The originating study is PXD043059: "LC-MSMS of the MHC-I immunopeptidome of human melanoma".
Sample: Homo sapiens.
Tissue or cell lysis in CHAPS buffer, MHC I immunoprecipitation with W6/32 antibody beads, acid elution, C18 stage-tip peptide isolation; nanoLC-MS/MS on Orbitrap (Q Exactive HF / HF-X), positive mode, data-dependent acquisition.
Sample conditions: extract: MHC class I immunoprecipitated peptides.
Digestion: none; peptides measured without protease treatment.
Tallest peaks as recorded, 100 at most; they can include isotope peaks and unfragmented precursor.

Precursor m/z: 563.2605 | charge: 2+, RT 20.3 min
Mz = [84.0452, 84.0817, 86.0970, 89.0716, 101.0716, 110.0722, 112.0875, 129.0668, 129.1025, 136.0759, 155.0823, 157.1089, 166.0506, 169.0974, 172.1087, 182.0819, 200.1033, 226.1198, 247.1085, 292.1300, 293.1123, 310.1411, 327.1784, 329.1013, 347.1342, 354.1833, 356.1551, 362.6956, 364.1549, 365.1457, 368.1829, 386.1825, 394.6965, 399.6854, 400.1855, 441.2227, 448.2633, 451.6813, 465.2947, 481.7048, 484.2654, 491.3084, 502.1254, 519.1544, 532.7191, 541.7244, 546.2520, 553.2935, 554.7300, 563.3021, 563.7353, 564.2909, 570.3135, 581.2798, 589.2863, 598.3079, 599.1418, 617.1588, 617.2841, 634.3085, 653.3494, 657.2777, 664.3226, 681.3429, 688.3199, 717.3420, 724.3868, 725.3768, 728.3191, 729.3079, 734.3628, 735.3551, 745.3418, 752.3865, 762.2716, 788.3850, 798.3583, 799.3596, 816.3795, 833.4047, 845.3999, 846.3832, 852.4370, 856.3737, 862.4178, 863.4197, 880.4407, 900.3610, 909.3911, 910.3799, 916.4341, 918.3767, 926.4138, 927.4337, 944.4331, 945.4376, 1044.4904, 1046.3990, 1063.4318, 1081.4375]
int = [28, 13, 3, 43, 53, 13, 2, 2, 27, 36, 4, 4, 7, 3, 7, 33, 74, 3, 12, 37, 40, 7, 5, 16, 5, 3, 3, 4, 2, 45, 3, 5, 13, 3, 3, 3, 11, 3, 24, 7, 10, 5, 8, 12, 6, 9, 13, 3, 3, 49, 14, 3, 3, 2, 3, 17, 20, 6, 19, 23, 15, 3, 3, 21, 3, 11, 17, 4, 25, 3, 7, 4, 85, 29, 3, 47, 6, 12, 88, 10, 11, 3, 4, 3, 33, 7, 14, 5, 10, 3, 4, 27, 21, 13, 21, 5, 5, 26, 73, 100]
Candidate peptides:
1. AQQRNM[Oxidation]AQY: near certain, 99%
Modified residues: oxidation on M6; Chemical formula: C45H72N16O16S; Calculated monoisotopic mass: 1124.5033 Da; Precursor mass error: +2.8 ppm; Explained intensity: 49%; Species: Homo sapiens; Measured neutral mass: 1124.506 Da; Stretches of unproven order: A1-Q2
Ions assigned:
| m/z | ion |
|---|---|
| 84.05 | imm. Q-NH3 |
| 101.07 | imm. Q |
| 112.09 | imm. R-NH3 |
| 136.08 | imm. Y |
| 172.11 | a2 |
| 182.08 | y1 |
| 200.10 | b2 |
| 292.13 | y2-H2O |
| 293.11 | y2-NH3 |
| 310.14 | y2 |
| 364.15 | y3-NH3 |
| 399.69 | y6²⁺ |
| 400.19 | b7-NH3²⁺ |
| 484.27 | b4 |
| 570.31 | a5 |
| 581.28 | b5-NH3 |
| 598.31 | b5 |
| 681.34 | b6-CH4SO |
| 728.32 | b6-NH3 |
| 734.36 | y6-CH4SO |
| 745.34 | b6 |
| 752.39 | b7-CH4SO |
| 788.39 | a7 |
| 798.36 | y6 |
| 799.36 | b7-NH3 |
| 816.38 | b7 |
| 862.42 | y7-CH4SO |
| 863.42 | y7-CH4SO M+1 |
| 880.44 | b8-CH4SO |
| 909.39 | y7-NH3 |
| 926.41 | y7 |
| 944.43 | b8 |
| 945.44 | b8 M+1 |